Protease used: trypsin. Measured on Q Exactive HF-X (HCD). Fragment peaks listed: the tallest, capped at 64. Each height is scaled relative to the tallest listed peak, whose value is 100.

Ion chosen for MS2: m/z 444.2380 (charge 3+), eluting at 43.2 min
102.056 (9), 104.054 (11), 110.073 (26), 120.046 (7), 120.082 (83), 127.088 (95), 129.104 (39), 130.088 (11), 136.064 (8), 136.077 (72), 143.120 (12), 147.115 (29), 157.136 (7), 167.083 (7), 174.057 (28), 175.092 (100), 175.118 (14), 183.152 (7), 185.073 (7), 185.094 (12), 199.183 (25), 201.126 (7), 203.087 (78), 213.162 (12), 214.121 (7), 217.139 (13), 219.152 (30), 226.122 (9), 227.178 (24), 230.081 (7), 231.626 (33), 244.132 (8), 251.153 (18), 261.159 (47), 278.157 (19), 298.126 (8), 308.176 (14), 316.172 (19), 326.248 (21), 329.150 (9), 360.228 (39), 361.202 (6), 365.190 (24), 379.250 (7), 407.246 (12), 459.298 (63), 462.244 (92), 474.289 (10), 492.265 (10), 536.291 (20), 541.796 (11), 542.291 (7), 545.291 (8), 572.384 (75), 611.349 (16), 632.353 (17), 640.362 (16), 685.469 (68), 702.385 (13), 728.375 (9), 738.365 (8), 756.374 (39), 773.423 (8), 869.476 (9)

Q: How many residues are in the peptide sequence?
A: The peptide has 12 residues.

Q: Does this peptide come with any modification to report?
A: Modifications to report: none.

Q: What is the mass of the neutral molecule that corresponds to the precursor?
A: 1329.692 Da, the result of (m/z minus 1.00728) times 3.

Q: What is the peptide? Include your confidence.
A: LHGVEYGLPSMK
Assignment confidence: confident, 99%

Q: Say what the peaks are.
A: imm E (102.056), imm M (104.054), imm H (110.073), y1-18 (129.104), y1-17 (130.088), imm Y (136.077), y1 (147.115), y4^2+ (231.626), b2 (251.153), y2 (278.157), b3 (308.176), y3 (365.190), a4 (379.250), b4 (407.246), y4 (462.244), b5 (536.291), y6 (632.353), b7-18 (738.365), b7 (756.374)

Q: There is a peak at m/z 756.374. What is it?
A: Peak at m/z 756.374, assigned b7: the first 7 residues (LHGVEYG), charge 1+.

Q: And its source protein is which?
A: Replication protein RepB C-terminal domain-containing protein (KIJ07_04640, A0ABS7V3L8, Leuconostoc gelidum), residues 26 to 37.

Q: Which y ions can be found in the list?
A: y1, y2, y3, y4 and y6.

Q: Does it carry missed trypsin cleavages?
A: There are none.